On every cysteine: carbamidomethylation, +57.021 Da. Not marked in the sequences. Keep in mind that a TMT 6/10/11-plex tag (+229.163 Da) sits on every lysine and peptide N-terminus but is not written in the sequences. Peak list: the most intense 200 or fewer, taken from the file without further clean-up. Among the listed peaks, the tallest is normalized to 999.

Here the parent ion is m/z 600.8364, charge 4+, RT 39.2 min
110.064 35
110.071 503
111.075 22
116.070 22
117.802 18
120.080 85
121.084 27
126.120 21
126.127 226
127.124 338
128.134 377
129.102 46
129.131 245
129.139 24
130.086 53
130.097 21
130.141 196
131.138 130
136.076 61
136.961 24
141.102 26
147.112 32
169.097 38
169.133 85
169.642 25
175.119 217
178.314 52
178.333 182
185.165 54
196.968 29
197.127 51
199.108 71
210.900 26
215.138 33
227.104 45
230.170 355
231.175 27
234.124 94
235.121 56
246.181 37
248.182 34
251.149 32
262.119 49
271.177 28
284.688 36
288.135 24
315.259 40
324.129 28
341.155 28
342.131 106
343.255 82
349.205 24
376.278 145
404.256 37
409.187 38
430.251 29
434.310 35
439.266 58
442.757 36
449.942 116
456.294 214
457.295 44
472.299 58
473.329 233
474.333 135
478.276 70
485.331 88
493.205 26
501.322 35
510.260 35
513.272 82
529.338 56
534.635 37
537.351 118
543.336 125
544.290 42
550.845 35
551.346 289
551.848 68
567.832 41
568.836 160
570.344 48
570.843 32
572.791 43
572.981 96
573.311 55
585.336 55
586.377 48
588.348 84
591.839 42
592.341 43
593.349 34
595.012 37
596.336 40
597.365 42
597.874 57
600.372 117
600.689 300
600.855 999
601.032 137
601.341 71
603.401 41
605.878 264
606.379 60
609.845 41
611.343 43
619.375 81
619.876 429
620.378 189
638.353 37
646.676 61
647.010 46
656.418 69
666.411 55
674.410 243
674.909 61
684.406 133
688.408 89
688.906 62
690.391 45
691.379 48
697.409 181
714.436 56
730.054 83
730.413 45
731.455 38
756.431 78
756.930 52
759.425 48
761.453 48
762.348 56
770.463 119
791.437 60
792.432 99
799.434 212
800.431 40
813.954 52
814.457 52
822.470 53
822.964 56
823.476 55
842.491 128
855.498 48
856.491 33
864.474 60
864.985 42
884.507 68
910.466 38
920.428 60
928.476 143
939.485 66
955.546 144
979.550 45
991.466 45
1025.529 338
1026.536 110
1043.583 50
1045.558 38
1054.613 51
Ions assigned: 110.07 is H immonium; 619.88 is b6++; 128.13 is reporter ion; 230.17 is whole tag; 127.12 is reporter ion; 1025.53 is y9; 551.35 is b5++; 129.13 is reporter ion; 126.13 is reporter ion; 175.12 is y1; 456.29 is y4; 799.43 is y7; 130.14 is reporter ion; 620.38 is b6++ isotope; 928.48 is y8; 684.41 is y6; 131.14 is reporter ion; 1026.54 is y9 isotope; 342.13 is internal PED; 572.98 is b10+++; 688.41 is b7++; 513.27 is y9++; 343.26 is b1; 551.85 is b5++ isotope; 688.91 is b7++ isotope; 439.27 is y4-NH3; 529.34 is b2; 573.31 is b10+++ isotope; 585.34 is y5; 457.30 is y4 isotope; 572.79 is y10-H2O++; 800.43 is y7 isotope; 596.34 is precursor-H2O++++; 315.26 is a1; 910.47 is y8-H2O; 534.64 is b9+++; 271.18 is y2-NH3; 231.18 is whole tag isotope; 129.14 is reporter ion; 111.08 is H immonium isotope; 126.12 is reporter ion
Candidate: LWNTKHHPEDVEPALR 0.99
PTMs: only the fixed ones | Error: +2.1 ppm | Cleavages seen: 11 of 15 | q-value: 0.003 | Protein match: Aldo-keto reductase family 1 member A1 (AKR1A1, P14550) | Protein positions: 81-96 | Measured neutral mass: 2399.316 Da | Order not fixed by the main ion series: N3-K5, P13-L15

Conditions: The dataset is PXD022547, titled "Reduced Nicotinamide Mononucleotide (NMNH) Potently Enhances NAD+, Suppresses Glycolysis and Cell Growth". The sample comes from Homo sapiens. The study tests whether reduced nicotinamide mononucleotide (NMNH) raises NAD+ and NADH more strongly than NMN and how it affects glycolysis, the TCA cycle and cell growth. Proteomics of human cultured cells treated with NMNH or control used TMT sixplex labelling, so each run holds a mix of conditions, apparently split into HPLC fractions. Sample conditions: material: cultured cells. The protease used was trypsin. Spectra were acquired by HCD fragmentation; the instrument was Orbitrap Fusion Lumos.